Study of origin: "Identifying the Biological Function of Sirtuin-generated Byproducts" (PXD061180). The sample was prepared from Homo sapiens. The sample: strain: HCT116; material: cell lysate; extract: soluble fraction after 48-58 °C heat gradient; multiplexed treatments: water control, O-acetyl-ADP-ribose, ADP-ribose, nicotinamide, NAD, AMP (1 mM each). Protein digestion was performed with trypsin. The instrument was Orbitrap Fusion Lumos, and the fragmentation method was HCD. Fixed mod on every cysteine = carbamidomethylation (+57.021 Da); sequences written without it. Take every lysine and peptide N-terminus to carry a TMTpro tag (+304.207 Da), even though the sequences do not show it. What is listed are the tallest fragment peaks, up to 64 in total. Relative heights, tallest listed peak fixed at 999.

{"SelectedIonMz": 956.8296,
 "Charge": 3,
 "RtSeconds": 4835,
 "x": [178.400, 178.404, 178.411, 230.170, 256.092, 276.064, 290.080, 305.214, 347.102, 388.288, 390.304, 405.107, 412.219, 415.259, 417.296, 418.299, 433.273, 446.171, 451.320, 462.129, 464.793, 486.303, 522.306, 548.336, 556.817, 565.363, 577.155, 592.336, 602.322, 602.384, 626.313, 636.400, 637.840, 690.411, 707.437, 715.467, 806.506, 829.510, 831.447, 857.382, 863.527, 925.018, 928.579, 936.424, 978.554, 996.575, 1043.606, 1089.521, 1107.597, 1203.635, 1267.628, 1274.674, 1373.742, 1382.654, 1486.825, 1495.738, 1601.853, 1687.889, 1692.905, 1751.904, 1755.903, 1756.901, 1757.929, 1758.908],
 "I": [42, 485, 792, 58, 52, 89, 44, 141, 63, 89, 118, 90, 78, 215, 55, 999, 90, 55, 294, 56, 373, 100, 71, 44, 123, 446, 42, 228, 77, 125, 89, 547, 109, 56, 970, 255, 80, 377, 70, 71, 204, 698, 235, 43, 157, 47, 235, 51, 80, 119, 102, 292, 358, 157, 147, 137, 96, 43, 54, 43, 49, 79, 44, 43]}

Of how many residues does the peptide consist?
21 residues.

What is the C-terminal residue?
K = lysine.

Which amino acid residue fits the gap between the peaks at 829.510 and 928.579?
The difference is 99.069, which corresponds to valine (V), residue mass 99.068.

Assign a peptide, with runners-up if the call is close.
{"IPSLNVDCAVLDCEDGVAANK": "high"}

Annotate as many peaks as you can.
276.064 (internal-DC), 290.080 (internal-CE), 305.214 (tag ion), 347.102 (internal-DCA), 390.304 (a(1)), 405.107 (internal-DCE), 412.219 (internal-PSLN), 418.299 (b(1)), 446.171 (internal-VDCA), 451.320 (y(1)), 462.129 (internal-CEDG), 548.336 (y(2)-17), 565.363 (y(2)), 602.384 (b(3)), 626.313 (internal-PSLNVD), 636.400 (y(3)), 690.411 (y(4)-17), 707.437 (y(4)), 715.467 (b(4)), 806.506 (y(5)), 829.510 (b(5)), 863.527 (y(6)), 928.579 (b(6)), 978.554 (y(7)), 1043.606 (b(7)), 1107.597 (y(8)), 1203.635 (b(8)), 1267.628 (y(9)), 1274.674 (b(9)), 1373.742 (b(10)), 1382.654 (y(10)), 1486.825 (b(11)), 1495.738 (y(11)), 1601.853 (b(12))

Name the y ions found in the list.
y1, y2, y3, y4, y5, y6, y7, y8, y9, y10 and y11.

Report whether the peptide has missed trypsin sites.
The peptide contains none.